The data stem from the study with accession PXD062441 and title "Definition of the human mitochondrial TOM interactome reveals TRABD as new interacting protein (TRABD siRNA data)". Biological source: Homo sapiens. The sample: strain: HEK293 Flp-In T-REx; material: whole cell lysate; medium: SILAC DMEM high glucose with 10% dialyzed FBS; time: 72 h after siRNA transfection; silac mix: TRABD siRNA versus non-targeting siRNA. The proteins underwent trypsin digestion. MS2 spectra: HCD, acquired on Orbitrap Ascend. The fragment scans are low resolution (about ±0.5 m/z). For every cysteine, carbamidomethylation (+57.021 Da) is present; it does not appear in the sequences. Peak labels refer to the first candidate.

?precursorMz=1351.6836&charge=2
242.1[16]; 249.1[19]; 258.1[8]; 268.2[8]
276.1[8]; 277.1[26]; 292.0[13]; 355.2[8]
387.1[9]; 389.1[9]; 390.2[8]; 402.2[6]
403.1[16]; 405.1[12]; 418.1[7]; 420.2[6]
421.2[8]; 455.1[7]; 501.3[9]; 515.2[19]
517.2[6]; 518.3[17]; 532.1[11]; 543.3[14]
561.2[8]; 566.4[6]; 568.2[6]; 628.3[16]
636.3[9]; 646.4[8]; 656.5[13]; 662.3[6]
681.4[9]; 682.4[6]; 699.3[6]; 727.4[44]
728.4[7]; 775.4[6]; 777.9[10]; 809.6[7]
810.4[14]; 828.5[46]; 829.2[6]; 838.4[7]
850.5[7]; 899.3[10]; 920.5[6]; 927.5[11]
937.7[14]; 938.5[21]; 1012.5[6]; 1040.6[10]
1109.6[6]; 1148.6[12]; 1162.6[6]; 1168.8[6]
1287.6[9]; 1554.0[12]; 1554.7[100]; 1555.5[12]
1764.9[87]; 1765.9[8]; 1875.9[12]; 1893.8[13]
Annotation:
1554.7: y13
1764.9: y15
828.5: y7
727.4: y6
277.1: b2
938.5: b7
249.1: a2
518.3: b4
543.3: y4
810.4: y7-H2O
656.5: y5
1893.8: y16
1875.9: y16-H2O
1148.6: b9
1555.5: y13 isotope
927.5: y8
777.9: y13++
1040.6: y9
681.4: b5
501.3: b4-NH3
1765.9: y15 isotope
268.2: y2
728.4: y6 isotope
809.6: b6
1168.8: y10
920.5: b7-H2O
Likeliest peptide: YLLQYQEPIPCEQLVTALCDIK[Label:13C(6)15N(2)]
P(correct): 99%
Elemental formula: C115[13C]6H192N26[15N]2O37S2
Precursor mass error: -2.2 ppm
Matched intensity: 62%
Cleavages seen: 14 of 21
Species: Homo sapiens
Neutral mass: 2701.353 Da
Residues whose order the peaks leave open: Y1-L2, L3-Q4, P8-I9, P10-E12, C19-D20, I21-K22